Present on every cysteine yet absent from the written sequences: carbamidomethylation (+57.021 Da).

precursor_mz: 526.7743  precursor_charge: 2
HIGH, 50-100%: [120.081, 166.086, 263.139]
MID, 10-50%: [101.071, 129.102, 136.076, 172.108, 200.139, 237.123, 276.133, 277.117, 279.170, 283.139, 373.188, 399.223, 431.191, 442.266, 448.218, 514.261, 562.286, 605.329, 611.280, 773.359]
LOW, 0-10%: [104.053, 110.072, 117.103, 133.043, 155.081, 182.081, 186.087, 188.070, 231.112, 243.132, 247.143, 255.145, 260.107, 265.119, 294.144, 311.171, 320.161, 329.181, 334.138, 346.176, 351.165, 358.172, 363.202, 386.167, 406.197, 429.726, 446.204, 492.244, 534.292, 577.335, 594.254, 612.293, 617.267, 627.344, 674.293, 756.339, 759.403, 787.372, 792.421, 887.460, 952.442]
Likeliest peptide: AKELYPGQF (secure, 98%)
Elemental formula: C50H73N11O14; Calculated mass: 1051.5338 Da; Precursor mass error: +0.2 ppm; Backbone bonds with an ion: 7 of 8; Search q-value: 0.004
Assigned peaks: 101.071: immonium Q, 120.081: immonium F, 136.076: immonium Y, 155.081: int PG, 166.086: y1, 186.087: int GQ, 200.139: b2, 243.132: int EL, 276.133: y2-H2O, 277.117: y2-NH3, 283.139: int PGQ, 294.144: y2, 311.171: b3-H2O, 329.181: b3, 334.138: y3-NH3, 351.165: y3, 406.197: int ELY, 431.191: y4-NH3, 442.266: b4, 446.204: int YPGQ, 448.218: y4, 534.292: int KELY, 577.335: a5, 594.254: y5-NH3, 605.329: b5, 611.280: y5, 759.403: b7, 887.460: b8

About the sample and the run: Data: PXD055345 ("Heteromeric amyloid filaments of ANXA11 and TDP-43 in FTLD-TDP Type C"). Source organism: Homo sapiens. Recorded for this sample: material: prefrontal cortex, sarkosyl-insoluble filament extract; clinical group: FTLD-TDP type C; extract: sarkosyl-insoluble, chymotrypsin digest; fraction: 2. The proteins underwent chymotrypsin digestion. Note that the data were acquired on Q Exactive Plus with HCD fragmentation.